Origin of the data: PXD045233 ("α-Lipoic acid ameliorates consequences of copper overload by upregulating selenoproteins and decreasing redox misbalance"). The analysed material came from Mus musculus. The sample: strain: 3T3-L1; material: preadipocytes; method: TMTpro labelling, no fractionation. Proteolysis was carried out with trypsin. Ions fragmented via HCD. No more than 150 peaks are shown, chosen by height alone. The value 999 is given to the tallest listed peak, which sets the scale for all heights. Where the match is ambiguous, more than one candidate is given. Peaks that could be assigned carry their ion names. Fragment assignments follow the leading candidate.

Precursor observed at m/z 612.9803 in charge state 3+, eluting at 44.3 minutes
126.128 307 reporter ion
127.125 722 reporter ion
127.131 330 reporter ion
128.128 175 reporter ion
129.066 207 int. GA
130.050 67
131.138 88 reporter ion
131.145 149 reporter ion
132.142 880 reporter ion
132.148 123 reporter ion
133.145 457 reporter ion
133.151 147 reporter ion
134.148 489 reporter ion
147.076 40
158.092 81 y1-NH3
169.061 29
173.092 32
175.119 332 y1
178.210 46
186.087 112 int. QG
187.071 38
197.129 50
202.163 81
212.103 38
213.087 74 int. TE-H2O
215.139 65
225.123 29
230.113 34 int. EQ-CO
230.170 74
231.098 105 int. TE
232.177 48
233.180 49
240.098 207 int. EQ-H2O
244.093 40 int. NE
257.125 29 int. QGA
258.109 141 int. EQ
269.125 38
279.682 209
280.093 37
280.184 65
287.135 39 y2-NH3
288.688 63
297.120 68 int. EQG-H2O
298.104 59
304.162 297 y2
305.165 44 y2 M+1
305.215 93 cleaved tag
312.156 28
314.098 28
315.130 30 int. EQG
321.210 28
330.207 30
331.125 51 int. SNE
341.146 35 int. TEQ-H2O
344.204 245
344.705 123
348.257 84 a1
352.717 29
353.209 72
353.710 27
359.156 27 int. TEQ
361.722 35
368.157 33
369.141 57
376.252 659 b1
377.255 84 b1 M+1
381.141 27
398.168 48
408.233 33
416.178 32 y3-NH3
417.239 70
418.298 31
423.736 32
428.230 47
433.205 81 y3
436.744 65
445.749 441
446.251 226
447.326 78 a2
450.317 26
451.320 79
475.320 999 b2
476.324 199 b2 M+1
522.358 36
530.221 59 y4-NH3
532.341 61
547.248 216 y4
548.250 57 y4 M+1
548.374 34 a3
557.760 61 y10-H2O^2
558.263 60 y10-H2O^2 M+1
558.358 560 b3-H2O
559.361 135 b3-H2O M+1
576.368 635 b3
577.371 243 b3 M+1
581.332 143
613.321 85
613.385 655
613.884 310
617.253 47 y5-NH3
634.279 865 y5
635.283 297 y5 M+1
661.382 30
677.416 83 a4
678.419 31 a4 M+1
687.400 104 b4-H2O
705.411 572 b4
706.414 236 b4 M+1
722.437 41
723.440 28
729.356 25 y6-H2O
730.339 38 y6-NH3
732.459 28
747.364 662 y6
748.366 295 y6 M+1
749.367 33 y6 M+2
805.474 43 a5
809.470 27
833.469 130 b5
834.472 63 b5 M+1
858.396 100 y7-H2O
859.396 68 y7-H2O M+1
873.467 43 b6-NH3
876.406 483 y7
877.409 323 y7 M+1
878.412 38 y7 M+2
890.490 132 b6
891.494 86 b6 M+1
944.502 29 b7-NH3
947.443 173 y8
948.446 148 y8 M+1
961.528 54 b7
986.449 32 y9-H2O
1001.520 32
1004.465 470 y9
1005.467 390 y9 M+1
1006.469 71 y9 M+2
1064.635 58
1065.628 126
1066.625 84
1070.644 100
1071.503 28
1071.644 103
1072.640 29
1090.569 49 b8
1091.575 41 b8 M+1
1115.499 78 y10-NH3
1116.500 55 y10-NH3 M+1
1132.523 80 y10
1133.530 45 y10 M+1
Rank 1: [+304.2071]-AVTEQGAELSNEER
Confidence in the match: almost certain, 99%
Other possibilities: none in contention
Modifications: a TMTpro tag on the N-terminus
Chemical formula: C69[13C]7H126N20[15N]2O30
Calculated mass: 1835.9186 Da
Precursor mass error: +0.3 ppm
Intensity explained: 77%
Stretches of unproven order: none